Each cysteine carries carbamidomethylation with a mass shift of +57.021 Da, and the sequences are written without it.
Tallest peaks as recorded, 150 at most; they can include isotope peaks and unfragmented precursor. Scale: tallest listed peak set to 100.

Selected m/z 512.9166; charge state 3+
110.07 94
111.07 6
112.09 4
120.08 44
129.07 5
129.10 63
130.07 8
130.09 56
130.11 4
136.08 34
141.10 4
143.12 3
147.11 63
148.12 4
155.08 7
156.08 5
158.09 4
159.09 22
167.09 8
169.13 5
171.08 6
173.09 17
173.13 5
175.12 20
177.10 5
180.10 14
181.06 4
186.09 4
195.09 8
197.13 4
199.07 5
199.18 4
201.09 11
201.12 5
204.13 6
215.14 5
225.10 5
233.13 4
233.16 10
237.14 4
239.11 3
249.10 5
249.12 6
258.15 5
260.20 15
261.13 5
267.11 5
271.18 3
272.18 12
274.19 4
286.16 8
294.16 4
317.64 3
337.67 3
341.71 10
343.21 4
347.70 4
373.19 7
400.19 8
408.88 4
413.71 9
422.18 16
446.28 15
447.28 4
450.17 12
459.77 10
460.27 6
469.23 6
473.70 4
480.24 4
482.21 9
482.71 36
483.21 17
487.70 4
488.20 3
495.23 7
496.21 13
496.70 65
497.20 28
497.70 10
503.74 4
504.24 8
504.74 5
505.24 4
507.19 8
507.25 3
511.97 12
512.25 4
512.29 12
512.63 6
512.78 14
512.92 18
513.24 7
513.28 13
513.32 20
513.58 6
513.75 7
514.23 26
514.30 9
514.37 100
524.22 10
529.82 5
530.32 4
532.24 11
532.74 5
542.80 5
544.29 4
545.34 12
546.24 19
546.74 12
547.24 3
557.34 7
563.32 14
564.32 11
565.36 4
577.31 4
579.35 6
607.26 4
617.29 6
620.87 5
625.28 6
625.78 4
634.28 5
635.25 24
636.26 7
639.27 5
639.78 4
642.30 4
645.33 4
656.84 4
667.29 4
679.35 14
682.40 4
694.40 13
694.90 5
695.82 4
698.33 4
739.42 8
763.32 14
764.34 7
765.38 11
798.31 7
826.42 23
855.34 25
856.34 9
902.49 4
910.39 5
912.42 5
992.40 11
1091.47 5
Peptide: [Gln->pyro-Glu]-QSGGHGQYGHVWIK 99%
Mods: cyclisation to pyroglutamate on the N-terminus; Chemical formula: C70H97N21O19; Precursor error: +0.7 ppm; Share of listed intensity explained: 47%; Bond coverage: 10 of 13; Protein's organism: Dehalobacter restrictus; Observed mass: 1535.728 Da
Identified fragments: 147.11 y1, 260.20 y2, 446.28 y3, 545.34 y4, 682.40 y5, 341.71 y5^2, 739.42 y6, 902.49 y7, 544.29 y9^2, 199.07 b2, 450.17 b5, 507.19 b6, 635.25 b7, 798.31 b8, 855.34 b9, 992.40 b10, 496.70 b10^2, 1091.47 b11, 546.24 b11^2, 639.27 b12^2, 695.82 b13^2, 129.10 y1-H2O, 130.09 y1-NH3, 181.06 b2-H2O, 487.70 b10-H2O^2, 171.08 a2, 422.18 a5, 607.26 a7, 507.25 precursor-NH3^3, 512.92 precursor^3, 158.09 internal GQ-CO, 167.09 internal GH-CO, 186.09 internal GQ, 195.09 internal GH, 237.14 internal HV, 286.16 internal VW, 294.16 internal GHV, 110.07 Imm-H, 136.08 Imm-Y, 159.09 Imm-W, 111.07 Imm-H+i, 130.11 y1-H2O+i, 148.12 y1+i, 447.28 y3+i, 497.20 b10^2+i, 497.70 b10^2+2i, 546.74 b11^2+i, 547.24 b11^2+2i, 636.26 b7+i, 639.78 b12^2+i, 856.34 b9+i

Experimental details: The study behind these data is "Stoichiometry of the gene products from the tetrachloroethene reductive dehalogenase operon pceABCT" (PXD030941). The sample derives from Dehalobacter restrictus. The proteins were cleaved with trypsin. MS2 spectra: HCD, acquired on Orbitrap Exploris 480.